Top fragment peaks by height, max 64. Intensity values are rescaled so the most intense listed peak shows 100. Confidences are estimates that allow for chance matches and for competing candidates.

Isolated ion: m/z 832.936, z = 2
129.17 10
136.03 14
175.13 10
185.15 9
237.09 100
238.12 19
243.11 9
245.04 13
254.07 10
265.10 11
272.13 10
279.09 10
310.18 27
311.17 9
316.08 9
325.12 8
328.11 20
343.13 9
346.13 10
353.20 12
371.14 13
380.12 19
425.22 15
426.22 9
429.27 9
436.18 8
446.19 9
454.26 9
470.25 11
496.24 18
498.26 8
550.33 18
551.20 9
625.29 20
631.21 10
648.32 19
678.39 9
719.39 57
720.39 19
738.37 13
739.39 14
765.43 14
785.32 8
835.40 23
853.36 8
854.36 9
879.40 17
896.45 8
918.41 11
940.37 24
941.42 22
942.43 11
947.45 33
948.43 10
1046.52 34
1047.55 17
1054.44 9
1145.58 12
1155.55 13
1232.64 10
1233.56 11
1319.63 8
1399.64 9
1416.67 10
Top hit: FTPSSVVIDAPVNYR (99%)
Molecular formula: C76H117N19O23
Theoretical neutral mass: 1663.8570 Da
Intensity explained: 31%
Backbone bonds with an ion: 9 of 14
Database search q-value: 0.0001
Protein's organism: Trichodesmium erythraeum
Precursor neutral mass: 1663.857 Da
Order not shown by the fragments: F1-T2, I8-D9, P11-Y14
Fragment matches:
129.17 10 ?
136.03 14 imm Y
175.13 10 y1
185.15 9 ?
237.09 100 ?
238.12 19 ?
243.11 9 ?
245.04 13 ?
254.07 10 ?
265.10 11 ?
272.13 10 ?
279.09 10 ?
310.18 27 ?
311.17 9 ?
316.08 9 ?
325.12 8 ?
328.11 20 b3-18
343.13 9 ?
346.13 10 b3
353.20 12 ?
371.14 13 ?
380.12 19 ?
425.22 15 ?
426.22 9 ?
429.27 9 ?
436.18 8 ?
446.19 9 ?
454.26 9 ?
470.25 11 ?
496.24 18 ?
498.26 8 ?
550.33 18 ?
551.20 9 ?
625.29 20 ?
631.21 10 y5-17
648.32 19 y5
678.39 9 ?
719.39 57 y6
720.39 19 y6 isotope
738.37 13 ?
739.39 14 ?
765.43 14 ?
785.32 8 ?
835.40 23 ?
853.36 8 ?
854.36 9 ?
879.40 17 ?
896.45 8 ?
918.41 11 ?
940.37 24 ?
941.42 22 ?
942.43 11 ?
947.45 33 y8
948.43 10 y8 isotope
1046.52 34 y9
1047.55 17 y9 isotope
1054.44 9 ?
1145.58 12 y10
1155.55 13 ?
1232.64 10 y11
1233.56 11 ?
1319.63 8 y12
1399.64 9 y13-17
1416.67 10 y13

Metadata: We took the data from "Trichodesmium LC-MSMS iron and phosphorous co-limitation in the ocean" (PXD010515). The sample under study is from Trichodesmium erythraeum IMS101. Recorded for this sample: strain: IMS101. Protein digestion was performed with trypsin. Tandem mass spectra were obtained on Orbitrap Fusion. Fragment masses are of low resolution, good to about 0.5 m/z.